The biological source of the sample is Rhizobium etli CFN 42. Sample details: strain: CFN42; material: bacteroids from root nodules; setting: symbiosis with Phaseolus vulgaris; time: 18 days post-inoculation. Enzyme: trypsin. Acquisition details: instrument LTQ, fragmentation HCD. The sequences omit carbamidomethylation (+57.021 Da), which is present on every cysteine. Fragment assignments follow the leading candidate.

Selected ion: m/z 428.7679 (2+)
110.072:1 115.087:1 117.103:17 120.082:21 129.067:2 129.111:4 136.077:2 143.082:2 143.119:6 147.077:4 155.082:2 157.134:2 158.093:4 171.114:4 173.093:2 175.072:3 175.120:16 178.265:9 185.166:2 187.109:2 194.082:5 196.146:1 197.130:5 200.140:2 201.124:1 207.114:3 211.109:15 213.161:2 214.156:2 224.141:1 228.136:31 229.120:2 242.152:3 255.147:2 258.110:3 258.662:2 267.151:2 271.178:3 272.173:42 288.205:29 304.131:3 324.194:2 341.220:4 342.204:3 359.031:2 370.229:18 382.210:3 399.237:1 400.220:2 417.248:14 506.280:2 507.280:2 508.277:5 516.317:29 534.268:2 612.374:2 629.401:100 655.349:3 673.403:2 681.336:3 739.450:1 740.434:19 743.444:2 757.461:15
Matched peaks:
* 175.120 = y1 +R
* 288.205 = y2 +I
* 417.248 = y3 +E
* 516.317 = y4 +V
* 258.662 = y4++
* 629.401 = y5 +L
* 757.461 = y6 +Q
* 228.136 = b2 +VQ
* 341.220 = b3 +L
* 158.093 = y1-NH3
* 271.178 = y2-NH3
* 399.237 = y3-H2O
* 400.220 = y3-NH3
* 612.374 = y5-NH3
* 739.450 = y6-H2O
* 740.434 = y6-NH3
* 370.229 = y6-H2O++
* 211.109 = b2-NH3
* 324.194 = b3-NH3
* 200.140 = a2
* 185.166 = int(LV-CO)
* 201.124 = int(VE-CO)
* 213.161 = int(LV)
* 214.156 = int(QL-CO)
* 229.120 = int(VE)
* 242.152 = int(QL)
* 342.204 = int(LVE)
Suggested sequence: VQLVEIR [0.99]
Modifications: none; Theoretical neutral mass: 855.5178 Da; Precursor mass error: +4.0 ppm; Bonds covered: 6 of 6; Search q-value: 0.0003; Precursor neutral mass: 855.521 Da